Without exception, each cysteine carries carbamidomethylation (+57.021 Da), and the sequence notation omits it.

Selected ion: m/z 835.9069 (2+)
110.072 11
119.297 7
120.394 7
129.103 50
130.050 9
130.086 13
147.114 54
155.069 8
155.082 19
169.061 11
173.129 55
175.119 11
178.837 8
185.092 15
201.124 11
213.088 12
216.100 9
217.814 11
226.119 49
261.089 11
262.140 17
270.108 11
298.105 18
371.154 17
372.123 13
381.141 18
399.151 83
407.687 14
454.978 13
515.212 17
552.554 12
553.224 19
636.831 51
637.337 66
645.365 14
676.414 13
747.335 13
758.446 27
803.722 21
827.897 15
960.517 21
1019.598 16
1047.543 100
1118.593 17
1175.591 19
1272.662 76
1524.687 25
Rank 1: [Gln->pyro-Glu]-QGETPGASSDLNRLDK, 0.99
Modified residues: cyclisation to pyroglutamate on the N-terminus | Intensity explained: 73% | Protein match: Laminin subunit alpha-1 (LAMA1, P25391) | Residues the ladder does not order: Q1-G2, S9-D10, N12-L14
Peak assignments: y9 1047.54, b4 399.15, y12 1272.66, y12++ isotope 637.34, y1 147.11, y12++ 636.83, y1-H2O 129.10, internal PGA 226.12, y6 758.45, b15 1524.69, y8 960.52, b6 553.22, internal PG 155.08, y11 1175.59, b3 298.11, b4-H2O 381.14, a4 371.15, y2 262.14, y10 1118.59, internal PGASSD 515.21, y5 645.37, y1-NH3 130.09, b2 169.06, a3 270.11, internal GAS 216.10

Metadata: Origin (species): Homo sapiens. Recorded for this sample: strain: HEK293T; material: cells; method: Q Exactive, data-dependent MS/MS. Enzyme: trypsin. The fragments were produced by HCD.